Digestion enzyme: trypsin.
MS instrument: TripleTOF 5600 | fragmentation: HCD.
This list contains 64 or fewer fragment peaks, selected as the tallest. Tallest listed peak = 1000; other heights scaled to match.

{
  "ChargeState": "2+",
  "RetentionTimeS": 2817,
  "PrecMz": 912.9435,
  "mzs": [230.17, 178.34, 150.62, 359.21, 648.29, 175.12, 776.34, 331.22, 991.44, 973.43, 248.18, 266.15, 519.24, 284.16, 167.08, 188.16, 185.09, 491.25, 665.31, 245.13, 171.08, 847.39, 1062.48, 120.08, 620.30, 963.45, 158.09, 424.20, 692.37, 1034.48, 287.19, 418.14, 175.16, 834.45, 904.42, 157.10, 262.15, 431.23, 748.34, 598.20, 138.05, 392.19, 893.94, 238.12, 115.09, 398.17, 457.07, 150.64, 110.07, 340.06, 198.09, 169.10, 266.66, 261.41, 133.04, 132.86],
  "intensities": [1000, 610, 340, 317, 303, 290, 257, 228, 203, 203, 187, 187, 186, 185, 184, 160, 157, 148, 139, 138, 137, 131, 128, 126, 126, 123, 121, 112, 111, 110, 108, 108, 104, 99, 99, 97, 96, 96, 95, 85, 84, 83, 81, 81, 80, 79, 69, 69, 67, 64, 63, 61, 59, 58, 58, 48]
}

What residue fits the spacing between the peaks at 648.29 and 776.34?
The step is 128.05; glutamine (Q) has residue mass 128.06 and matches it.

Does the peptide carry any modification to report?
Yes, record a TMT 6/10/11-plex tag on the N-terminus and carbamidomethylation on C2.

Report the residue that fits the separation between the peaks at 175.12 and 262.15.
The interval measures 87.03 and matches serine (S), residue mass 87.03.

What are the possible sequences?
1. (tmt)-EC(cam)EQAGSAAPSVFSR, secure

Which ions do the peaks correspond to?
{"175.12": "y1 +R", "262.15": "y2 +S", "692.37": "y6", "834.45": "y8 +AA", "359.21": "b1 +(tmt)-E", "519.24": "b2 +C(cam)", "648.29": "b3 +E", "776.34": "b4 +Q", "847.39": "b5 +A", "904.42": "b6 +G", "991.44": "b7 +S", "1062.48": "b8 +A", "158.09": "y1-NH3", "245.13": "y2-NH3", "392.19": "y3-NH3", "973.43": "b7-H2O", "331.22": "a1", "491.25": "a2", "620.30": "a3", "963.45": "a7", "1034.48": "a8", "266.15": "internal-PSV-H2O", "284.16": "internal-PSV", "418.14": "internal-C(cam)EQ", "120.08": "F immonium", "133.04": "C(cam) immonium", "230.17": "tag ion"}

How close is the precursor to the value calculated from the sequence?
Compared with the calculated m/z (912.9410), the error amounts to +2.7 ppm.

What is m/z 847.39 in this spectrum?
Identity of m/z 847.39: b5 - the first 5 residues (ECEQA), charge 1+.